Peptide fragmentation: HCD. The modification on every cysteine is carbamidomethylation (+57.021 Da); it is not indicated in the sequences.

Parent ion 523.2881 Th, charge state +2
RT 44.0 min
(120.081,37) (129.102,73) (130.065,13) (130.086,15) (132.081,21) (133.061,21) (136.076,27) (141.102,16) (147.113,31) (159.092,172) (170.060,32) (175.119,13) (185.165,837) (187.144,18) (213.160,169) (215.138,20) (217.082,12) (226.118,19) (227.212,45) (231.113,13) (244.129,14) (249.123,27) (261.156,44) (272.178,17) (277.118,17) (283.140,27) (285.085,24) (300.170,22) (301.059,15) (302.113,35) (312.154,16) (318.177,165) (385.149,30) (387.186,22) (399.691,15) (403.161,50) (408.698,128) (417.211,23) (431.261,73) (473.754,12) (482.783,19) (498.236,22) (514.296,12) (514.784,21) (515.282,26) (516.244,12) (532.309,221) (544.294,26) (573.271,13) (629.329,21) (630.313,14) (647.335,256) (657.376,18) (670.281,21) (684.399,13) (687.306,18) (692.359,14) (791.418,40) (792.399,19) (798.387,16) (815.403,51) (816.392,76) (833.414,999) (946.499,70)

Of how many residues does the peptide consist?
9 residues in total.

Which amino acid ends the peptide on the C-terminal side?
Lysine (K)

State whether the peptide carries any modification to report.
Modifications to report: none.

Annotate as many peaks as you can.
147.11 is y1, 261.16 is y2, 318.18 is y3, 431.26 is y4, 532.31 is y5, 647.34 is y6, 833.41 is y7, 417.21 is y7^2, 946.50 is y8, 473.75 is y8^2, 213.16 is b2, 129.10 is y1-H2O, 130.09 is y1-NH3, 244.13 is y2-NH3, 514.30 is y5-H2O, 515.28 is y5-NH3, 629.33 is y6-H2O, 630.31 is y6-NH3, 815.40 is y7-H2O, 816.39 is y7-NH3, 408.70 is y7-NH3^2, 185.17 is a2, 187.14 is int. TL-CO, 215.14 is int. TL, 217.08 is int. DT, 300.17 is int. IW, 302.11 is int. WD, 385.15 is int. WDT-H2O, 387.19 is int. DTLG, 403.16 is int. WDT, 516.24 is int. IWDT, 159.09 is imm(W)

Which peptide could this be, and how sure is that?
VIWDTLGNK
Probability: 99%
Other contenders: none close